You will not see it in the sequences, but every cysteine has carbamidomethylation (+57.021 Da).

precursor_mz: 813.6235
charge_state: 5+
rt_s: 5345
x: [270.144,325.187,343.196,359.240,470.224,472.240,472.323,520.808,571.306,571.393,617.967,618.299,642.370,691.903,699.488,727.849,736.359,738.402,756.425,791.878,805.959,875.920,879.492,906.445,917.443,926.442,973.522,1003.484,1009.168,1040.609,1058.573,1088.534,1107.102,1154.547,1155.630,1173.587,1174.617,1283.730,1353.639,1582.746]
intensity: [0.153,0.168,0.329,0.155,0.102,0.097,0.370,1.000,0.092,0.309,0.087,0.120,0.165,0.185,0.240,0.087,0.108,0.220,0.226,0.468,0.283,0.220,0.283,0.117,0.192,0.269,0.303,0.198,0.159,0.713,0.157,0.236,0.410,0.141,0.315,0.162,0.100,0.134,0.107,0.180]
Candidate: TQLYDKQREEYQPATPGLGMFVEVKDPEDKVILAR, 0.99
PTMs: none
Precursor mass error: +2.1 ppm
Intensity explained: 89%
Bond coverage: 20 of 34
Observed mass: 4063.081 Da
Stretches of unproven order: T1-L3, Y4-Y11, P13-A14, P27-D29, L33-R35
Identified fragments:
* 520.808 = y9++
* 1040.609 = y9
* 791.878 = b12++
* 1107.102 = y20++
* 472.323 = y4
* 343.196 = b3
* 1155.630 = y10
* 571.393 = y5
* 973.522 = y17++
* 879.492 = y15++
* 805.959 = y14++
* 926.442 = b15++
* 699.488 = y6
* 1088.534 = b19++
* 756.425 = y13++
* 738.402 = y20+++
* 875.920 = b14++
* 1003.484 = b17++
* 917.443 = b15-H2O++
* 691.903 = y12++
* 1582.746 = b12
* 325.187 = b3-H2O
* 642.370 = y11++
* 1058.573 = y19++
* 359.240 = y3
* 270.144 = PAT internal
* 1283.730 = y11
* 618.299 = b15+++ 13C
* 470.224 = KDPE internal
* 472.240 = EVKD internal
* 727.849 = b11++
* 617.967 = b15+++

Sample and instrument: The specimen is from Homo sapiens. Experimental condition: material: cultured cells; fraction: HILIC fraction 13. The protease used was trypsin. Fragmentation mode: HCD.